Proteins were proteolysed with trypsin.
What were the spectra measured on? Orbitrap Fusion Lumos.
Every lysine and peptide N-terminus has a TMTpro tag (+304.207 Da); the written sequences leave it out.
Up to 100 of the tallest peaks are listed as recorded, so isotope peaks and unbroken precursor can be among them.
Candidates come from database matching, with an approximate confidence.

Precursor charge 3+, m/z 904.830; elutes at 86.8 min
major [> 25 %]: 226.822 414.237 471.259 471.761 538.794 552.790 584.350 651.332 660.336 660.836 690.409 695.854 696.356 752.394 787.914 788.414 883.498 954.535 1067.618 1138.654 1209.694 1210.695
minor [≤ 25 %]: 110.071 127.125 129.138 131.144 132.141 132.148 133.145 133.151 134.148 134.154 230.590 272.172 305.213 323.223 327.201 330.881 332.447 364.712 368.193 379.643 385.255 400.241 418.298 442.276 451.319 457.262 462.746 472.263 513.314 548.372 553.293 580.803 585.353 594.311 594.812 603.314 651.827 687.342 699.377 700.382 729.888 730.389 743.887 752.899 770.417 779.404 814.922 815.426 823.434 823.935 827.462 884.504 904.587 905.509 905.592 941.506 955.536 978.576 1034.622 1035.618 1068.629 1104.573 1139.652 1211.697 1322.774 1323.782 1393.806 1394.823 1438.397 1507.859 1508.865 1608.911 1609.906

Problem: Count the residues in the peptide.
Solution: Residue count: 24.

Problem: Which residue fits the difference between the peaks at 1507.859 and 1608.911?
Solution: The gap comes to 101.052. The residue that fits is threonine (T), residue mass 101.048.

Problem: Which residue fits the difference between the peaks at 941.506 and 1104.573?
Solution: The step is 163.067; tyrosine (Y) has residue mass 163.063 and matches it.

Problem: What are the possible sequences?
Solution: LSGQHNYTNALAALALADAAGLPR - confident, 99%

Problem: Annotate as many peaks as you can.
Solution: 272.172 = y_2, 385.255 = y_3, 442.276 = y_4, 513.314 = y_5, 584.350 = y_6, 699.377 = y_7, 770.417 = y_8, 883.498 = y_9, 954.535 = y_10, 1067.618 = y_11, 1138.654 = y_12, 1209.694 = y_13, 1322.774 = y_14, 1393.806 = y_15, 1507.859 = y_16, 1608.911 = y_17, 418.298 = b_1, 690.409 = b_4, 827.462 = b_5, 414.237 = b_5^2+, 941.506 = b_6, 471.259 = b_6^2+, 1104.573 = b_7, 552.790 = b_7^2+, 603.314 = b_8^2+, 660.336 = b_9^2+, 695.854 = b_10^2+, 752.394 = b_11^2+, 787.914 = b_12^2+, 823.434 = b_13^2+, 462.746 = b_6-17^2+, 594.311 = b_8-18^2+, 651.332 = b_9-18^2+, 687.342 = b_10-17^2+, 743.887 = b_11-17^2+, 779.404 = b_12-17^2+, 814.922 = b_13-17^2+, 327.201 = int ALAA, 110.071 = Imm-H, 305.213 = tag ion, 127.125 = reporter ion, 129.138 = reporter ion, 131.144 = reporter ion, 132.141 = reporter ion, 132.148 = reporter ion, 133.145 = reporter ion, 133.151 = reporter ion, 134.148 = reporter ion, 134.154 = reporter ion, 471.761 = b_6^2+ iso1, 472.263 = b_6^2+ iso2, 553.293 = b_7^2+ iso1, 585.353 = y_6 iso1, 594.812 = b_8-18^2+ iso1, 651.827 = b_9-18^2+ iso1, 660.836 = b_9^2+ iso1, 696.356 = b_10^2+ iso1, 700.382 = y_7 iso1, 752.899 = b_11^2+ iso1, 788.414 = b_12^2+ iso1, 815.426 = b_13-17^2+ iso1, 823.935 = b_13^2+ iso1, 884.504 = y_9 iso1, 955.536 = y_10 iso1, 1068.629 = y_11 iso1, 1139.652 = y_12 iso1, 1210.695 = y_13 iso1, 1211.697 = y_13 iso2, 1323.782 = y_14 iso1, 1508.865 = y_16 iso1, 1609.906 = y_17 iso1